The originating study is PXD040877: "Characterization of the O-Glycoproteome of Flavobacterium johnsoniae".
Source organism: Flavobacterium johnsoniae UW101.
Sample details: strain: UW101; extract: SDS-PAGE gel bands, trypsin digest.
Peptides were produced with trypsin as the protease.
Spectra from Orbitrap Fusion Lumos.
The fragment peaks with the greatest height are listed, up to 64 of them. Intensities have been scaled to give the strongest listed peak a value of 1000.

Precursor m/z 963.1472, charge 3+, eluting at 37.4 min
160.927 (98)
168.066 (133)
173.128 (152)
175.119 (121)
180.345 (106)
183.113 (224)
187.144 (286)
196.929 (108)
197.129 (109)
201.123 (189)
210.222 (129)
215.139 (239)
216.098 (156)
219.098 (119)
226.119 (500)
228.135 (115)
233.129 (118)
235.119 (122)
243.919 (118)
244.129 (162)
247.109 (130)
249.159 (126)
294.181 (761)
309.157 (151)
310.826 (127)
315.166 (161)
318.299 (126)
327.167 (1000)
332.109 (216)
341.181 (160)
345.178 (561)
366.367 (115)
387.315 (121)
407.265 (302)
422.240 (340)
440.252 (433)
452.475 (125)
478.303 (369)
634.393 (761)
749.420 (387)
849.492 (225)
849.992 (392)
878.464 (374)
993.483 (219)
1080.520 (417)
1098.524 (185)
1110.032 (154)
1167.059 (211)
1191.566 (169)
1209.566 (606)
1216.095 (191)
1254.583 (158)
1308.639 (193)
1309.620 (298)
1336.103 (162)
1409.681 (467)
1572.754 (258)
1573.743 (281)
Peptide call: GSVTIVNTETANKYTVESDEN[+0.9840]GVALFK, 99%
Modifications: deamidation on N21
Elemental formula: C125H199N31O47
Precursor error: +2.2 ppm
Bonds covered: 14 of 26
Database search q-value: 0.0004
Source protein: Hypothetical lipoprotein (Fjoh_0764, A5FLX3)
Position in protein: 52-78
Protein's organism: Flavobacterium johnsoniae
Precursor neutral mass: 2886.420 Da
Order taken from the database: G1-V3, I5-K13, G22-V23, F26-K27
Fragment matches:
  173.128 int. VT-CO
  183.113 int. VT-H2O
  187.144 int. TI-CO
  197.129 int. TI-H2O
  201.123 int. VT
  215.139 int. TI
  216.098 int. NT
  226.119 b3-H2O
  228.135 int. GVA
  244.129 b3
  294.181 y2
  315.166 int. VNT
  327.167 b4-H2O
  332.109 int. ESD
  345.178 b4
  407.265 y3
  440.252 b5-H2O
  478.303 y4
  634.393 y6
  749.420 y7
  878.464 y8
  993.483 y9
  1080.520 y10
  1191.566 y11-H2O
  1209.566 y11
  1308.639 y12
  1409.681 y13
  1572.754 y14